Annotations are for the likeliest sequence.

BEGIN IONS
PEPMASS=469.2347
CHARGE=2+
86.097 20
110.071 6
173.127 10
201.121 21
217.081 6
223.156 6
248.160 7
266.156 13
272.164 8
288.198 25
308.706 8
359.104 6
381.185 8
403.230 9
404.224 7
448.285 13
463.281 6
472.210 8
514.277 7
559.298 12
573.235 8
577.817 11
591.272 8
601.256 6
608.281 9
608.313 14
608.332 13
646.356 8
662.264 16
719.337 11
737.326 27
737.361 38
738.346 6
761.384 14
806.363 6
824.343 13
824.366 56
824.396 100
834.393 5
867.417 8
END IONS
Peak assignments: {"y2+ +TK": 248.160, "y4+ +SL": 448.285, "y5+ +C(cam)": 608.313, "y6+ +E": 737.361, "y7+ +S": 824.396, "b2+ +LS": 201.121, "y5-NH3+": 591.272, "y6-H2O+": 719.337, "y7-H2O+": 806.363, "a2+": 173.127, "L/I immonium": 86.097}
Candidates, best first:
* LSEC(cam)SLTK - 0.99
Precursor error: -4.0 ppm; Bonds covered: 5 of 7; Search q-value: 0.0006; Species: Homo sapiens

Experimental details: Species of origin: Homo sapiens. Tryptic peptides from 4 µg cell lysate, injected onto 2 m monolithic silica C18 capillary column (100 µm i.d.), 8 h gradient at 500 nL/min, TripleTOF 5600. The sample: material: induced pluripotent stem cells; strain: 32R1-P32. Enzyme: trypsin. The measurements were made on TripleTOF 5600.